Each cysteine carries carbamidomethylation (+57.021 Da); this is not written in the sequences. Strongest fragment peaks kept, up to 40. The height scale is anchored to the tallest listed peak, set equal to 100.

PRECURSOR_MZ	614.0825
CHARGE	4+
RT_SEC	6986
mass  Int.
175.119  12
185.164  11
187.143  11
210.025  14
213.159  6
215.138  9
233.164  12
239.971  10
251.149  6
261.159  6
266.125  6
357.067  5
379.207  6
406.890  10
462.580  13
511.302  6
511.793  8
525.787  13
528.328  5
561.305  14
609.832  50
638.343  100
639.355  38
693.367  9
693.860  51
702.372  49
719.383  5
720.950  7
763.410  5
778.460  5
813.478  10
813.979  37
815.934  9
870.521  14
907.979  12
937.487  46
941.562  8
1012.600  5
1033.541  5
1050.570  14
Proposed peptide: FLLHQPSGGIQGPASNIEIYRR
Probability correct: 99%
Modified residues: none
Formula: C110H173N33O31
Calculated monoisotopic mass: 2452.2975 Da
Mass error: +1.4 ppm
Bonds covered: 11 of 21
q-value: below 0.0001
Protein: ATP-dependent Clp protease proteolytic subunit 2 (clpP2, Q9HYR9)
Organism: Pseudomonas aeruginosa
Neutral mass: 2452.301 Da
Marked peaks:
175.119	y1
233.164	a2
251.149	internal LH
261.159	b2
266.125	internal HQ
379.207	internal LHQ
406.890	y10+++
511.302	b4
525.787	b10++
561.305	y9++
609.832	y10++
638.343	y11++
639.355	b5
693.367	b14-H2O++
693.860	b14-NH3++
702.372	b14++
719.383	b6-NH3
815.934	y15++
907.979	y17++
937.487	b9
1033.541	b10-NH3
1050.570	b10

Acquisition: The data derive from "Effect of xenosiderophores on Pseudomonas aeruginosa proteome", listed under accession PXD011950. The sample material stems from Pseudomonas aeruginosa PAO1. Sample conditions: strain: PAO1; material: cell lysate; medium: iron-starvation medium. Proteins were digested with trypsin. Data acquired on Q Exactive.